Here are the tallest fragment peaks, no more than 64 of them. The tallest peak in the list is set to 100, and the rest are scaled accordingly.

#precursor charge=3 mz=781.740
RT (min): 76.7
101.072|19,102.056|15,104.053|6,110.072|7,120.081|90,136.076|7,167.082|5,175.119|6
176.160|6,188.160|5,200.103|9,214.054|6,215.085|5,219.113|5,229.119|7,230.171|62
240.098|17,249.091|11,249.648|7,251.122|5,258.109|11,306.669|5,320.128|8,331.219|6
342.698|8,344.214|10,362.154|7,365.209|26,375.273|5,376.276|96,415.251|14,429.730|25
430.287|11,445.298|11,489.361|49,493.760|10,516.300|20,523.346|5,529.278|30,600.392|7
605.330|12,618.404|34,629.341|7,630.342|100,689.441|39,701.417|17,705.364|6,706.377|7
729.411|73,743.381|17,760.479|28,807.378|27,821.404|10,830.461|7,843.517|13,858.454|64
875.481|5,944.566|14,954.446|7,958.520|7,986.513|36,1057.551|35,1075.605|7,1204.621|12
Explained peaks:
101.072  immonium Q
102.056  immonium E
104.053  immonium M
120.081  immonium F
200.103  internal QA
219.113  internal AF
229.119  internal VE
230.171  tag ion
240.098  internal EQ-H2O
249.091  internal TM[Oxidation]
258.109  internal EQ
320.128  internal TM[Oxidation]A
344.214  b1
376.276  y1
415.251  b2
489.361  y2
516.300  b3
600.392  y3-H2O
618.404  y3
630.342  b4
689.441  y4
701.417  a5
729.411  b5
743.381  y11++
760.479  y5
830.461  a6
843.517  y6-CH4SO
858.454  b6
944.566  y7-CH4SO
958.520  a7
986.513  b7
1057.551  b8
1075.605  y8-CH4SO
1204.621  b9
Shortlist:
#1 [TMT6plex]-NATNVEQAFMTM[Oxidation]AAEIK[TMT6plex] (50%)
#2 [TMT6plex]-NATNVEQAFM[Oxidation]TMAAEIK[TMT6plex] (40%)
The doubt is over which residue is modified.
From protein: Ras-related protein Rab-1B (Rab1b, Q9D1G1) | Species: Mus musculus

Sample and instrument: The sample material stems from Mus musculus. Sample conditions: material: skeletal muscle. Proteolysis was carried out with trypsin. Spectra from Q Exactive HF.